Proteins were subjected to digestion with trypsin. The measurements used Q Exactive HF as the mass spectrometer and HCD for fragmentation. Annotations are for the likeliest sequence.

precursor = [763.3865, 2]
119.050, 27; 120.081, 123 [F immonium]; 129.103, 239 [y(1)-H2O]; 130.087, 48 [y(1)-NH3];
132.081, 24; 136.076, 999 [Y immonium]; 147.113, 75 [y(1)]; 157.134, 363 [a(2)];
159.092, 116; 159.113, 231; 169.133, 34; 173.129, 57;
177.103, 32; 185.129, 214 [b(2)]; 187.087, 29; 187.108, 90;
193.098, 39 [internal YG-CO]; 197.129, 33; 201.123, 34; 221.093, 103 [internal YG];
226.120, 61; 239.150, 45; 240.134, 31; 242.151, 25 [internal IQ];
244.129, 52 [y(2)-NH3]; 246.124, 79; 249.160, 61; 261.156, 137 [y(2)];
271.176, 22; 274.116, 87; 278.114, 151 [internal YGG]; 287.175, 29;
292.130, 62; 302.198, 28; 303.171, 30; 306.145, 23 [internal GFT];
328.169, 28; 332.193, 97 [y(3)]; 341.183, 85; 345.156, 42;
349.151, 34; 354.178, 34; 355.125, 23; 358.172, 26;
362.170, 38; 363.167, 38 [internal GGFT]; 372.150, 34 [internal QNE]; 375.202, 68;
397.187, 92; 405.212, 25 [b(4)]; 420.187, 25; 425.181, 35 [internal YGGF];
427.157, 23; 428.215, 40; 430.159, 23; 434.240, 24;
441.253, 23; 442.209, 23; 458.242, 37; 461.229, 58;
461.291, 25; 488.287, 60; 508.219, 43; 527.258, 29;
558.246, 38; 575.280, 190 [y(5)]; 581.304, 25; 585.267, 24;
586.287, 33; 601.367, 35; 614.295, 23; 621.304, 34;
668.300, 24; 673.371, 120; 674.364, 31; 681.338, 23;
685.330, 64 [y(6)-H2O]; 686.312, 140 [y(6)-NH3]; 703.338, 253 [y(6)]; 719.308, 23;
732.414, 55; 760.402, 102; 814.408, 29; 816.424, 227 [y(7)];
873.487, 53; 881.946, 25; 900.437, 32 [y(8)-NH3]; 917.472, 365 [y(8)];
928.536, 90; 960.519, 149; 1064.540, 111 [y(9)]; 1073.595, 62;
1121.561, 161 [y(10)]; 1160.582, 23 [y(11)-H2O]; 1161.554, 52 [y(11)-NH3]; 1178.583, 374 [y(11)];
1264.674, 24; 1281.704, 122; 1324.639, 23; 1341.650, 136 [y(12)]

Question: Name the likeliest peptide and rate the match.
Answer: ALYGGFTIQNEANK - confident, 99%

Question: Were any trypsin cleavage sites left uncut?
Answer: The peptide contains none.

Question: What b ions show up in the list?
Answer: b2 and b4.

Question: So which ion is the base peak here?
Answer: mz=136.076; ion=Y immonium; description=the immonium ion of tyrosine